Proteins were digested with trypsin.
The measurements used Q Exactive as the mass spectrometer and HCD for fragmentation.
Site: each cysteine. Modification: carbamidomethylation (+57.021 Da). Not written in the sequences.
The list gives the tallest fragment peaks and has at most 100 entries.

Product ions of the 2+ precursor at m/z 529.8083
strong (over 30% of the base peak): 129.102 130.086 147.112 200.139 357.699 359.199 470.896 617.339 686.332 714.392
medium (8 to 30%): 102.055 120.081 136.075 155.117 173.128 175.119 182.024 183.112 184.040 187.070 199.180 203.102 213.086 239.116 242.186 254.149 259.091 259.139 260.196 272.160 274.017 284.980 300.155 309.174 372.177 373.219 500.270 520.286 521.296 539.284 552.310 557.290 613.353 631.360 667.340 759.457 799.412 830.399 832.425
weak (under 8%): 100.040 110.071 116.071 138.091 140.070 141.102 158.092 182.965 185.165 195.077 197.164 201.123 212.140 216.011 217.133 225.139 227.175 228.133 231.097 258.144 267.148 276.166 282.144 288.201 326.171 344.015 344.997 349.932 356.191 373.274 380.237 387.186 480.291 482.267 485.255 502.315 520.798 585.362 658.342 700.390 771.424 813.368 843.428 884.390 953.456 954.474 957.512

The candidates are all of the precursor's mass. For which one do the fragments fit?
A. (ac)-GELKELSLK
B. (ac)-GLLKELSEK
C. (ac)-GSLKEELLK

C fits best.

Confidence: very high, 99%
Labelled peaks: 129.102 = y(1)-H2O | 147.112 = y(1) | 130.086 = y(1)-NH3 | 686.332 = b(6) | 759.457 = y(6) | 631.360 = y(5) | 500.270 = int LKEE | 260.196 = y(2) | 799.412 = b(7) | 557.290 = b(5) | 102.055 = Imm-E | 613.353 = y(5)-H2O | 372.177 = int EEL | 300.155 = b(3) | 242.186 = y(2)-H2O | 272.160 = a(3) | 187.070 = b(2) | 521.296 = precursor-NH3++ | 539.284 = b(5)-H2O | 282.144 = b(3)-H2O | 658.342 = a(6) | 480.291 = y(8)++ | 520.798 = precursor-H2O++ | 771.424 = a(7) | 387.186 = int KEE | 380.237 = y(6)++ | 485.255 = int EELL | 502.315 = y(4) | 373.274 = y(3) | 100.040 = b(1)